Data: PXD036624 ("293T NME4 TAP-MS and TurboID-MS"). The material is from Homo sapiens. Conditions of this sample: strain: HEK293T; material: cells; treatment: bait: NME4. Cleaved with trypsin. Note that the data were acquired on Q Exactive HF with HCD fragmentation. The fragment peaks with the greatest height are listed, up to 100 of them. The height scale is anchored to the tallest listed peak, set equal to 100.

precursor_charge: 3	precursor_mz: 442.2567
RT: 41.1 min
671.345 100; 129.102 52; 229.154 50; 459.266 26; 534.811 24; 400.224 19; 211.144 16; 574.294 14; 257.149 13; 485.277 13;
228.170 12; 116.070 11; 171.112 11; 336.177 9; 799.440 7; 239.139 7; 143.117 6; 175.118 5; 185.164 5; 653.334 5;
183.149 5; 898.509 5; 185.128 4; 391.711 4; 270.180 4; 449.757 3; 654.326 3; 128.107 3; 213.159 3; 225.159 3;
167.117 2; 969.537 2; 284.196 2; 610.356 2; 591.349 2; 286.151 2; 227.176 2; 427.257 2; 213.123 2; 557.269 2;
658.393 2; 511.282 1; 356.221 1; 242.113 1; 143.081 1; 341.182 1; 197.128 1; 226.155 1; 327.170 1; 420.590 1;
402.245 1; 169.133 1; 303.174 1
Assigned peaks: 116.070 is a(1); 143.117 is int. VA-CO; 171.112 is int. VA; 175.118 is y(1); 185.164 is int. LV-CO; 213.159 is int. LV; 226.155 is int. KP; 228.170 is int. VK; 229.154 is a(2); 239.139 is b(2)-H2O; 257.149 is b(2); 270.180 is int. VAV; 284.196 is int. LVA; 286.151 is y(2)-NH3; 303.174 is y(2); 327.170 is y(6)-H2O^2; 336.177 is y(6)^2; 341.182 is int. KPD; 356.221 is b(3); 391.711 is y(7)-NH3^2; 400.224 is y(7)^2; 402.245 is y(3); 427.257 is b(4); 449.757 is y(8)^2; 459.266 is y(4); 485.277 is y(9)^2; 534.811 is y(10)^2; 557.269 is y(5)-NH3; 574.294 is y(5); 591.349 is y(11)^2; 653.334 is y(6)-H2O; 671.345 is y(6); 799.440 is y(7); 898.509 is y(8); 969.537 is y(9)
Candidates:
  (+42.01)-TLVAVKPDGVQR (85%)
Mods: acetylation on the N-terminus
Elemental formula: C58H101N17O18
Calculated monoisotopic mass: 1323.7510 Da
Precursor mass error: -2.1 ppm
Intensity explained: 78%
Bonds covered: 11 of 11
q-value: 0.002